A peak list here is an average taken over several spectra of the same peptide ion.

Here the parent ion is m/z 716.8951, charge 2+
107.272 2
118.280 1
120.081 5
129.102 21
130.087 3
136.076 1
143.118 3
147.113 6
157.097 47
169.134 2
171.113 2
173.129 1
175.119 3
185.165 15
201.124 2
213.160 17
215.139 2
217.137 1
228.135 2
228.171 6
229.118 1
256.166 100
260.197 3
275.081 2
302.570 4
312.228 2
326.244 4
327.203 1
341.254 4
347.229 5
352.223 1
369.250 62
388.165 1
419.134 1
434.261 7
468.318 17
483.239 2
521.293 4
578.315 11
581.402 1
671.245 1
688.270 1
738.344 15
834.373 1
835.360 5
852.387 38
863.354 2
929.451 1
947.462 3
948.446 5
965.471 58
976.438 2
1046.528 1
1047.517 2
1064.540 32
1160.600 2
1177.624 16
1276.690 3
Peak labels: 129.102 (a1), 130.087 (y1-17), 147.113 (y1), 157.097 (b1), 173.129 (int. SL-28), 185.165 (int. VL-28), 201.124 (int. SL), 213.160 (int. VL), 228.135 (int. LN), 228.171 (a2), 256.166 (b2), 260.197 (y2), 275.081 (int. NC[+57.0215]), 312.228 (int. VLV), 326.244 (int. LVL), 327.203 (int. VLN), 341.254 (a3), 347.229 (y3), 369.250 (b3), 388.165 (int. LNC[+57.0215]), 419.134 (int. NC[+57.0215]GS), 434.261 (y4), 468.318 (b4), 483.239 (y9(2+)), 521.293 (y5), 578.315 (y6), 581.402 (b5), 738.344 (y7), 834.373 (y8-18), 835.360 (y8-17), 852.387 (y8), 947.462 (y9-18), 948.446 (y9-17), 965.471 (y9), 1046.528 (y10-18), 1047.517 (y10-17), 1064.540 (y10), 1160.600 (y11-17), 1177.624 (y11), 1276.690 (y12)
Suggested sequence: [+43.0058]-LVLVLNC[+57.0215]GSSSLK (confidence 99%)
Chemical formula: C61H109N17O20S; Calculated mass: 1431.7756 Da; Intensity explained: 94%; Species: Escherichia coli; Residues the ladder does not order: none

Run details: Sample source (organism): Escherichia coli. Fragmented using HCD.